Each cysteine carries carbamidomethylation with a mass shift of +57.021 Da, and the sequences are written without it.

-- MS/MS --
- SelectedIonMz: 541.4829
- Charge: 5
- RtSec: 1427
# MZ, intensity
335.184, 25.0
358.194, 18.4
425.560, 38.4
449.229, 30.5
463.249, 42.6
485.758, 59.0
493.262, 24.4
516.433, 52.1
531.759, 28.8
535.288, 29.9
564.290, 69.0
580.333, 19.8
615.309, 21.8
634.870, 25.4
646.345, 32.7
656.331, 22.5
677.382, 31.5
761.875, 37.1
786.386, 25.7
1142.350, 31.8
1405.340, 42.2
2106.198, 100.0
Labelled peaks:
y5	493.262
y6 +A	564.290
y7 +L	677.382
y10 2+ +M[Oxidation]HT	531.759
y12 2+ +TK	646.345
b8 2+	485.758
b9 2+ +V	535.288
b4-H2O	449.229
First choice: SNKHLYVQVIDDTKM[Oxidation]HTLASASTK
How sure: probable
Molecular formula: C116H191N33O39S; Calculated mass: 2702.3698 Da; Intensity explained: 38%; Cleavages seen: 7 of 23; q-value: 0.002; Observed mass: 2702.378 Da

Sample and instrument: Taxonomy: Arabidopsis thaliana. Sample conditions: material: rosette leaf, StrepTactin affinity eluate. Protein cleavage by trypsin. Instrument: Q Exactive.